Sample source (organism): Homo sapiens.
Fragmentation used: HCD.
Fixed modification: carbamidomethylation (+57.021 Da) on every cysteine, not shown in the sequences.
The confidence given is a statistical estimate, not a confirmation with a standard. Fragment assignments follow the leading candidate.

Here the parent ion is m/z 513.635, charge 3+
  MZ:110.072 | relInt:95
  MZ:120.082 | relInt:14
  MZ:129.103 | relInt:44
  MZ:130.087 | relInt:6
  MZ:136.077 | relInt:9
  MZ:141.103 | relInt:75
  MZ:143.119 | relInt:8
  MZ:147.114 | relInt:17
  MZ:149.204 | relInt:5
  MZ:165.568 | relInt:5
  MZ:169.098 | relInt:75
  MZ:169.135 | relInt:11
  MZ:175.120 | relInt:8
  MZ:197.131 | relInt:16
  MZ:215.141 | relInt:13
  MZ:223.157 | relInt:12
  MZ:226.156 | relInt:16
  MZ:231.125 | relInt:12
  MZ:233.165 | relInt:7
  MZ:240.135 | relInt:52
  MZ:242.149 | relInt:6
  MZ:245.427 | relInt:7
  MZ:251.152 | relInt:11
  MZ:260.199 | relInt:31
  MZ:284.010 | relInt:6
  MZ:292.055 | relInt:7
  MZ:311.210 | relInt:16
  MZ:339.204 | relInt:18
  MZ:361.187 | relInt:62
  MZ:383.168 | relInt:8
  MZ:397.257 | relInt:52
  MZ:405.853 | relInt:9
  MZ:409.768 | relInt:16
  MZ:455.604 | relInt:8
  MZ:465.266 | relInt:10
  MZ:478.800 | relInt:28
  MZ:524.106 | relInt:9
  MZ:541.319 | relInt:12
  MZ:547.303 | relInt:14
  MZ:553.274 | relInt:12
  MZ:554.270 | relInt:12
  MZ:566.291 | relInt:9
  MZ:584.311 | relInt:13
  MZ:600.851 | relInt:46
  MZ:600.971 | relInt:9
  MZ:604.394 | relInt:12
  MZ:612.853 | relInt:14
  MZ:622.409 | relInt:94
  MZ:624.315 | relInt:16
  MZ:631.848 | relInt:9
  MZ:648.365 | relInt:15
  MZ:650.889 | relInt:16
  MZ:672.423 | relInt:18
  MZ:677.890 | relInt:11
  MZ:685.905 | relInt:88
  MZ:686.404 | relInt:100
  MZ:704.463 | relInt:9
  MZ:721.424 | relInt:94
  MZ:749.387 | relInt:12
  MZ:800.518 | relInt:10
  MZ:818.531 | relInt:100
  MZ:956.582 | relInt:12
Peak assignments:
147.114,y1+ +K
260.199,y2+ +I
397.257,y3+ +H
622.409,y5+ +PK
818.531,y7+ +PV
409.768,y7++
600.851,y11++
685.905,y13++ +AV
721.424,y14++ +A
169.098,b2+ +PA
240.135,b3+ +A
339.204,b4+ +V
584.311,b7+ +SSA
361.187,b8++ +H
129.103,y1-H2O+
130.087,y1-NH3+
566.291,b7-H2O+
631.848,b13-NH3++
141.103,a2+
311.210,a4+
169.135,internal PV-CO
197.131,internal PV
223.157,internal HI-CO
226.156,internal PK
242.149,internal AAV
251.152,internal HI
383.168,internal SSAH
672.423,internal PVPKHI
110.072,H immonium
686.404,y13++ iso1
Rank 1: PAAVSSAHPVPKHIK
Estimated confidence: firm
Could also be: none
Molecular formula: C70H115N21O18 | Calculated mass: 1537.8729 Da | Share of listed intensity explained: 78% | Organism: Homo sapiens | Precursor neutral mass: 1537.883 Da